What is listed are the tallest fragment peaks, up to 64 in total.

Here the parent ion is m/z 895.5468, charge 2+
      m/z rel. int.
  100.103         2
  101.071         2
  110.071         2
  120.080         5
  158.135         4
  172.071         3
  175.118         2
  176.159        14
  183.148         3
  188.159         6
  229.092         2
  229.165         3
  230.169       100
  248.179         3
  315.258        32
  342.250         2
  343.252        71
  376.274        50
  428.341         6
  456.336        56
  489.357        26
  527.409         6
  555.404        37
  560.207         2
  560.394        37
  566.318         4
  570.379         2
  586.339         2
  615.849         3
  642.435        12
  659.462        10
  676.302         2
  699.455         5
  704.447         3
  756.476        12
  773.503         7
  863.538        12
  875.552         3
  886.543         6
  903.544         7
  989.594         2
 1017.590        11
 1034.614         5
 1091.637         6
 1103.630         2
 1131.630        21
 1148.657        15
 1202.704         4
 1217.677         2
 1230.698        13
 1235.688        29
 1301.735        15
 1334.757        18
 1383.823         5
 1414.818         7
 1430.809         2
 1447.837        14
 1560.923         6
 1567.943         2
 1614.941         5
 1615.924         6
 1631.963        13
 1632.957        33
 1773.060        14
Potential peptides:
1) (tmt)-LLVSGGFNNVALK(tmt) (confidence 0.99)
Modified residues: a TMT 6/10/11-plex tag on the N-terminus and a TMT 6/10/11-plex tag on K13; Molecular formula: C77[13C]8H142N18[15N]2O21; Calculated mass: 1789.0867 Da; Matched intensity: 81%; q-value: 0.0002; Protein: Uncharacterized protein (NEMVEDRAFT_v1g231809, A7RHG1); Organism: Nematostella vectensis; Observed mass: 1789.079 Da; Order not fixed by the main ion series: none
Peak labels: 376.274 is y1+ | 489.357 is y2+ | 560.394 is y3+ | 659.462 is y4+ | 773.503 is y5+ | 1034.614 is y7+ | 1091.637 is y8+ | 1148.657 is y9+ | 1235.688 is y10+ | 1334.757 is y11+ | 1447.837 is y12+ | 343.252 is b1+ | 456.336 is b2+ | 555.404 is b3+ | 642.435 is b4+ | 699.455 is b5+ | 756.476 is b6+ | 903.544 is b7+ | 1017.590 is b8+ | 1131.630 is b9+ | 1230.698 is b10+ | 1301.735 is b11+ | 1414.818 is b12+ | 566.318 is y9-NH3++ | 1217.677 is y10-H2O+ | 1430.809 is y12-NH3+ | 315.258 is a1+ | 428.341 is a2+ | 527.409 is a3+ | 875.552 is a7+ | 989.594 is a8+ | 1103.630 is a9+ | 1202.704 is a10+ | 886.543 is p-H2O++ | 229.092 is int(NN) | 120.080 is imm. F | 230.169 is cleaved tag

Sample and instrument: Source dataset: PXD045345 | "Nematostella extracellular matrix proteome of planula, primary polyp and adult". Origin (species): Nematostella vectensis. Experimental condition: material: decellularized mesoglea (extracellular matrix). The digesting enzyme was trypsin. Mass spectrometer: Q Exactive.